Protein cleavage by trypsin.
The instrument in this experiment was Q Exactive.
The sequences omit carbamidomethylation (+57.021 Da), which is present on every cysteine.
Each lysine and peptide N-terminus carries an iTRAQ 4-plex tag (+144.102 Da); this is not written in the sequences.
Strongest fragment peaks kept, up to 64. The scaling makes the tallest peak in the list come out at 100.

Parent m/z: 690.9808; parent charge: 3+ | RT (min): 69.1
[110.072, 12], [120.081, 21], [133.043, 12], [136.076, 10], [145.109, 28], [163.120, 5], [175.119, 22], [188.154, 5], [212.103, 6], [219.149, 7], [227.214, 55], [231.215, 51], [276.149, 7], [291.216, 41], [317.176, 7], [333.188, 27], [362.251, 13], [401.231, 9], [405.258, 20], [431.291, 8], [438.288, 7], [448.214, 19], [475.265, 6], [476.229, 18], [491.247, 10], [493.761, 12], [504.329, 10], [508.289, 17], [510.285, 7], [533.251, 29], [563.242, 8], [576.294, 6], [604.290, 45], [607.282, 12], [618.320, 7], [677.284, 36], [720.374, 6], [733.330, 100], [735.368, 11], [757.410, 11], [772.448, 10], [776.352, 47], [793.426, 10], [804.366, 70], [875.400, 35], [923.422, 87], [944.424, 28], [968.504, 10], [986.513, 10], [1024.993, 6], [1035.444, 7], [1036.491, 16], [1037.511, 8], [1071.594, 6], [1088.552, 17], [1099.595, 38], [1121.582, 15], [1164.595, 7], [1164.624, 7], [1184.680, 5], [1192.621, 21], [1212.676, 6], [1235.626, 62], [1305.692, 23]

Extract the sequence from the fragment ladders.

The precursor sits at m/z 690.9808 with charge 3+, so the neutral mass is 2069.921 Da.

From a start of water plus a proton (19.018), the y ions read from the C-terminal end:
y1 175.119: +156.101 = R
y3 333.188: +158.069 = possibly A + S, or G + T
y4 448.214: +115.026 = D
y5 563.242: +115.028 = D
y6 677.284: +114.042 = N
y7 776.352: +99.068 = V
y8 923.422: +147.070 = F
MH+ - last y ion: 1147.51 = an unread stretch

b series (read from the N-terminus; start 1.007, a proton):
b1 276.149: +275.142 = M with the terminal +144.10
b3 476.229: +200.080 = possibly A + E
b4 533.251: +57.022 = G
b5 604.290: +71.039 = A
b6 733.330: +129.040 = E
b7 804.366: +71.036 = A
b8 875.400: +71.034 = A

Between the cleavages of b 875.400 and y 923.422, by the precursor mass: 273.11 = possibly C(+57.02) + L/I, or S + W

Together the steps give M[200.080 Da]GAEAA[273.11 Da]FVNDD[158.069 Da]R, with each open stretch written as its mass.

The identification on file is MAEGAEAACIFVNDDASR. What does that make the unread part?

200.080 = AE (calculated 200.080)
273.11 = C(cam)I (calculated 273.115)
158.069 = AS (calculated 158.069)
The whole peptide comes to 2069.927 Da, against 2069.921 measured.

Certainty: confident, 99%
Explained peaks: immonium F (120.08) | immonium C(cam) (133.04) | tag ion (145.11) | y1 (175.12) | b1 (276.15) | y3 (333.19) | y4 (448.21) | b3 (476.23) | b4 (533.25) | y5 (563.24) | a5 (576.29) | b5 (604.29) | y6 (677.28) | b6 (733.33) | y7 (776.35) | b7 (804.37) | b8 (875.40) | y8 (923.42)